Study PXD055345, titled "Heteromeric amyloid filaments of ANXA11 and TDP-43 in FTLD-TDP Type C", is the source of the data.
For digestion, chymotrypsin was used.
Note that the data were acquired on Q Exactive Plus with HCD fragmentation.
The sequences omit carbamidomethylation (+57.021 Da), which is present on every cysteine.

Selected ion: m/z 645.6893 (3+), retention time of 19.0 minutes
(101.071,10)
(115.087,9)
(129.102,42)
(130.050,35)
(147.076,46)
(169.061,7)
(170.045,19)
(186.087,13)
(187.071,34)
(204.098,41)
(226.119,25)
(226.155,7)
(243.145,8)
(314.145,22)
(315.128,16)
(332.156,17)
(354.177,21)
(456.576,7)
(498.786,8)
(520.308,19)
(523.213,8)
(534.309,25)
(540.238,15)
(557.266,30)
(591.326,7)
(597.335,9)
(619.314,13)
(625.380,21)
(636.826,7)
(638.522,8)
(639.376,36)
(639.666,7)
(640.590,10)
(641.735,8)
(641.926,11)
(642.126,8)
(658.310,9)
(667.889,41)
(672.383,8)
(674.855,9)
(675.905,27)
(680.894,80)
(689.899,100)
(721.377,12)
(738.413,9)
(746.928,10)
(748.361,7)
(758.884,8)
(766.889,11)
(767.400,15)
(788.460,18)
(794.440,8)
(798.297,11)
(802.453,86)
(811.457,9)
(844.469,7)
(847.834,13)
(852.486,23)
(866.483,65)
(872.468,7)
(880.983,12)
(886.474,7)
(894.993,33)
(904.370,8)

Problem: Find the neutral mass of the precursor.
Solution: In daltons, 1934.046, from (m/z − 1.00728) × 3.

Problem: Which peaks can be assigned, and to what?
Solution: y1+ = 147.076; y2+ = 204.098; y3+ = 332.156; y5+ = 557.266; y6+ = 658.310; b8++ = 498.786; b9++ = 534.309; b11++ = 639.376; b12++ = 689.899; b14++ = 802.453; b15++ = 866.483; b16++ = 894.993; y1-NH3+ = 130.050; y2-H2O+ = 186.087; y2-NH3+ = 187.071; y3-H2O+ = 314.145; y3-NH3+ = 315.128; y5-NH3+ = 540.238; b12-H2O++ = 680.894; b16-NH3++ = 886.474; internal PQ = 226.119; internal PQQ = 354.177; immonium Q = 101.071

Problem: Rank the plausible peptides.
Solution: RRLKEQGQAPITPQQGQ (firm)

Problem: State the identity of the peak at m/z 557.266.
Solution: The ion observed at m/z 557.266 is y5+. It represents the last 5 residues (PQQGQ), charge 1+.